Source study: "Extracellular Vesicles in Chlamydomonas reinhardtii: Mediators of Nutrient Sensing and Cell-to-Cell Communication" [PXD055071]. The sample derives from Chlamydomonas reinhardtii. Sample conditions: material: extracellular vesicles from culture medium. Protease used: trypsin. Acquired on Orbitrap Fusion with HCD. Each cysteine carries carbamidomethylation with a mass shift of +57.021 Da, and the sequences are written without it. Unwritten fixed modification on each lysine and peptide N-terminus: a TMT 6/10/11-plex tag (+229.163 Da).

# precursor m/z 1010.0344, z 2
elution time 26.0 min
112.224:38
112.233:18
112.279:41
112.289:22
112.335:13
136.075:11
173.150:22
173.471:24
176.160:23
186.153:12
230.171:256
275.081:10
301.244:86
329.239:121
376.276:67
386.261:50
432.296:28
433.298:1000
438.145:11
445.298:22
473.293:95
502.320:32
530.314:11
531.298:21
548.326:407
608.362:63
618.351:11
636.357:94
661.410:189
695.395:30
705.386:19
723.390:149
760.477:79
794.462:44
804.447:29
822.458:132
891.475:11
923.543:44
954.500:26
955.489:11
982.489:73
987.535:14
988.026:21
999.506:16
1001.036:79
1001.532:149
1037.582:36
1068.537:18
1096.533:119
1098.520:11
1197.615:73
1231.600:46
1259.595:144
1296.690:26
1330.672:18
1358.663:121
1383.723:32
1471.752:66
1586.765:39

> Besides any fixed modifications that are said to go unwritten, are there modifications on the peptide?
Yes. To report: deamidation on N12.

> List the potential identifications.
VGSYSVCNYVLN[Deamidated]GK
P(correct): 99%

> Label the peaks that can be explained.
376.276 y1+ +K; 433.298 y2+ +G; 548.326 y3+ +N[Deamidated]; 661.410 y4+ +L; 760.477 y5+ +V; 923.543 y6+ +Y; 1037.582 y7+ +N; 1197.615 y8+ +C; 1296.690 y9+ +V; 1383.723 y10+ +S; 329.239 b1+ +V; 386.261 b2+ +G; 473.293 b3+ +S; 636.357 b4+ +Y; 723.390 b5+ +S; 822.458 b6+ +V; 982.489 b7+ +C; 1096.533 b8+ +N; 1259.595 b9+ +Y; 1358.663 b10+ +V; 1471.752 b11+ +L; 1586.765 b12+ +N[Deamidated]; 530.314 y3-H2O+; 531.298 y3-NH3+; 618.351 b4-H2O+; 804.447 b6-H2O+; 301.244 a1+; 445.298 a3+; 608.362 a4+; 695.395 a5+; 794.462 a6+; 954.500 a7+; 1068.537 a8+; 1231.600 a9+; 1330.672 a10+; 1001.036 precursor-H2O++; 1001.532 precursor-NH3++; 275.081 int. CN; 438.145 int. CNY; 136.075 imm(Y); 230.171 cleaved tag

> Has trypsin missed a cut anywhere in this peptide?
No.

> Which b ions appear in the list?
b1, b2, b3, b4, b5, b6, b7, b8, b9, b10, b11 and b12.

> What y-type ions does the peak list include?
y1, y2, y3, y4, y5, y6, y7, y8, y9 and y10.